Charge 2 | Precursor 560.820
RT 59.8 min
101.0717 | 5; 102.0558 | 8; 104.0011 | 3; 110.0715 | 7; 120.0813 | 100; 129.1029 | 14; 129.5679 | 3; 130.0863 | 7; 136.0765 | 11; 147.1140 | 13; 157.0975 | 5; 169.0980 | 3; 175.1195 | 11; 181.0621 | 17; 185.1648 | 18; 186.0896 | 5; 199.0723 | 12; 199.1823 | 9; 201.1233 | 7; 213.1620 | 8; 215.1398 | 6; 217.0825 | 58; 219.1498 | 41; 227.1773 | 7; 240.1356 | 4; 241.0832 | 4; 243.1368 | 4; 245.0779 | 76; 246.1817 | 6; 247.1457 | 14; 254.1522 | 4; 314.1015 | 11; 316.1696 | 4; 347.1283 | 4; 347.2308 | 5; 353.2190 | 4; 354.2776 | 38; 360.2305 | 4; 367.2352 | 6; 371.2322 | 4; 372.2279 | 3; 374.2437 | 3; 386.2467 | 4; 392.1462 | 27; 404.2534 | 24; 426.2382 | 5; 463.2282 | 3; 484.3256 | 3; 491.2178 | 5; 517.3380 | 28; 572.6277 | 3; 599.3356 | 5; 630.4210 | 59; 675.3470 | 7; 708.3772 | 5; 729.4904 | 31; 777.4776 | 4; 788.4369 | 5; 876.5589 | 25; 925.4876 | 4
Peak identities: imm(F) at 120.0813, b2 at 245.0779, y6 at 630.4210, a2 at 217.0825, int. FV-CO at 219.1498, y7 at 729.4904, y5 at 517.3380, b3 at 392.1462, y8 at 876.5589, y4 at 404.2534, int. VI-CO at 185.1648, int. FV at 247.1457, y1-H2O at 129.1029, y1 at 147.1140, int. IL-CO at 199.1823, imm(E) at 102.0558, int. VI at 213.1620, int. TV at 201.1233, y1-NH3 at 130.0863, int. IL at 227.1773, y2 at 246.1817, y3 at 347.2308, b4 at 491.2178, y4-H2O at 386.2467, int. FVI at 360.2305, int. LGTV at 371.2322
Best hit: DEFVILGTVK
How sure: 99%
Next best: none in contention
PTMs: none | Calculated monoisotopic mass: 1119.6176 Da | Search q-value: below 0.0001 | From protein: Altered inheritance of mitochondria protein 46, mitochondrial (AIM46, P38885) | Protein positions: 266-275

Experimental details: organism=Saccharomyces cerevisiae. Peptides were produced with trypsin as the protease. For these spectra the fragmentation method was HCD.